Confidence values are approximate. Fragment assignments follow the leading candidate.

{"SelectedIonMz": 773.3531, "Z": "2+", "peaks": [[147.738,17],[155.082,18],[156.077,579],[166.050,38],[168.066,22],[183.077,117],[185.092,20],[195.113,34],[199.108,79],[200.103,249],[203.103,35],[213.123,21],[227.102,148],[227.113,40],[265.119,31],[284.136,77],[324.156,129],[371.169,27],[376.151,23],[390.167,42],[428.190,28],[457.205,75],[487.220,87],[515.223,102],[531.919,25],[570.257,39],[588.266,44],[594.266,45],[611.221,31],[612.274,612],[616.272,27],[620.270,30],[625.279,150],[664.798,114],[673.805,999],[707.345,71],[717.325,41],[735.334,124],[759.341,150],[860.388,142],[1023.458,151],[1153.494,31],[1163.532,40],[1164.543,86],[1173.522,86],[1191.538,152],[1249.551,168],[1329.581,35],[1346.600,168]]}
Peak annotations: {"y1": 156.08, "y2": 227.11, "y3": 284.14, "y4": 371.17, "y5": 428.19, "y6": 515.22, "y7": 612.27, "y8": 759.34, "y9": 860.39, "y10": 1023.46, "y12": 1249.55, "y12++": 625.28, "y13": 1346.60, "y13++": 673.81, "b2": 200.10, "y7-H2O": 594.27, "y12-H2O++": 616.27, "y13-H2O++": 664.80, "b2-NH3": 183.08, "PS internal": 185.09, "PP internal": 195.11, "PE-CO internal": 199.11, "PE internal": 227.10, "YT internal": 265.12, "PPE internal": 324.16, "PEY internal": 390.17, "PSGSGA internal": 457.21, "PPEY internal": 487.22, "PPEYT internal": 588.27, "PPEYTF internal": 735.33}
Ranked matches:
#1 AQPPEYTFPSGSGAH - almost certain
Formula: C69H96N18O23
Theoretical neutral mass: 1544.6896 Da
Error: +1.3 ppm
Intensity explained: 85%
Bonds covered: 12 of 14
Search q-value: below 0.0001
Protein's organism: Mus musculus
Order not shown by the fragments: A1-Q2, P4-E5

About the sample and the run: Measurement was carried out with no protease digestion. Run on Q Exactive.